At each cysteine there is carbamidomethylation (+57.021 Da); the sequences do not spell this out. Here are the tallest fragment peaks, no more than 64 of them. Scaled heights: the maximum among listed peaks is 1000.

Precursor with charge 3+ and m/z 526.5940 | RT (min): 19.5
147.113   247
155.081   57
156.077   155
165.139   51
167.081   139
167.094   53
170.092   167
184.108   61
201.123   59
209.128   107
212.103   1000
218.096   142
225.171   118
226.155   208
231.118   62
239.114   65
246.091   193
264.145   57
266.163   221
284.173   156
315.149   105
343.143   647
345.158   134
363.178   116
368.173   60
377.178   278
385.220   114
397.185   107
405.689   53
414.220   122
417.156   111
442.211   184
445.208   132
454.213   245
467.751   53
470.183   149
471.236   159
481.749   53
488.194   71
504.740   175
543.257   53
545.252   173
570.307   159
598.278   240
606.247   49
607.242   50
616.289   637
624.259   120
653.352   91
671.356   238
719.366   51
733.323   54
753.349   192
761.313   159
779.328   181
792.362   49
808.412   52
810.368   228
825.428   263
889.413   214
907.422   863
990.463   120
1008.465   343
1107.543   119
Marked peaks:
- 147.113: y1
- 284.173: y2
- 385.220: y3
- 545.252: y4
- 616.289: y5
- 753.349: y6
- 377.178: y6++
- 810.368: y7
- 405.689: y7++
- 907.422: y8
- 454.213: y8++
- 1008.465: y9
- 504.740: y9++
- 1107.543: y10
- 226.155: b2
- 471.236: b4
- 570.307: b5
- 671.356: b6
- 825.428: b8
- 481.749: b9++
- 266.163: y2-H2O
- 184.108: y3-H2O++
- 598.278: y5-H2O
- 368.173: y6-H2O++
- 792.362: y7-H2O
- 889.413: y8-H2O
- 445.208: y8-H2O++
- 990.463: y9-H2O
- 209.128: b2-NH3
- 653.352: b6-H2O
- 808.412: b8-NH3
- 155.081: PG internal
- 201.123: VT internal
- 212.103: PN internal
- 218.096: NM-CO internal
- 231.118: MV internal
- 239.114: TH internal
- 246.091: NM internal
- 343.143: PNM internal
- 345.158: NMV internal
- 363.178: PGHA internal
- 442.211: PNMV internal
- 470.183: HACT internal
- 543.257: PNMVT internal
- 624.259: PGHACT internal
Assignment: KPNMVTPGHACTHK
Certainty: very high, 99%
Also possible: none in contention
Chemical formula: C66H108N22O19S2 | Monoisotopic mass: 1576.7603 Da | Precursor error: -0.1 ppm | Bonds covered: 11 of 13 | Protein: Fructose-bisphosphate aldolase (ALDOA, A0A3Q2L254) | Protein positions: 274-287 | Taxon: Equus caballus | Precursor neutral mass: 1576.760 Da | Specificity: one end was not made by the enzyme | Order taken from the database: K1-P2, N3-M4

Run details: The material is from Equus caballus. Digestion was done with trypsin. Ions fragmented via HCD.